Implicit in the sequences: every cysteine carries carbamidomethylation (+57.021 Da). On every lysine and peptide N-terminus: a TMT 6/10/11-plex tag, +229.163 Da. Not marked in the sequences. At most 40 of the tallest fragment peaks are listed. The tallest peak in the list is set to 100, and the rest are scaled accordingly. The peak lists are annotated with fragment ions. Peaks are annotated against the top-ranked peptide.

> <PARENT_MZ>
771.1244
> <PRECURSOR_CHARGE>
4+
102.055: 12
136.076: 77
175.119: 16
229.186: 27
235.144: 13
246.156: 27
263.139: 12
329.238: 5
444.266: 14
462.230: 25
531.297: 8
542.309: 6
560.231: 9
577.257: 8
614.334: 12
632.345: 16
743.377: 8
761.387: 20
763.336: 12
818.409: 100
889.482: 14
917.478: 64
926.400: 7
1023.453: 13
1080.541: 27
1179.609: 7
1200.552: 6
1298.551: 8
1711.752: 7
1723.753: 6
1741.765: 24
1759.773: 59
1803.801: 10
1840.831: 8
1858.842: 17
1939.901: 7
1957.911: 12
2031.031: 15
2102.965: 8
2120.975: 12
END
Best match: unknown
Observed mass: 3080.468 Da

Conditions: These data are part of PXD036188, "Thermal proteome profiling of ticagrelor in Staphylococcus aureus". Derived from Staphylococcus aureus. Sample details: tmt mix: ticagrelor doses and temperatures (2D thermal proteome profiling). The digestion used trypsin. Mass spectrometer: Q Exactive.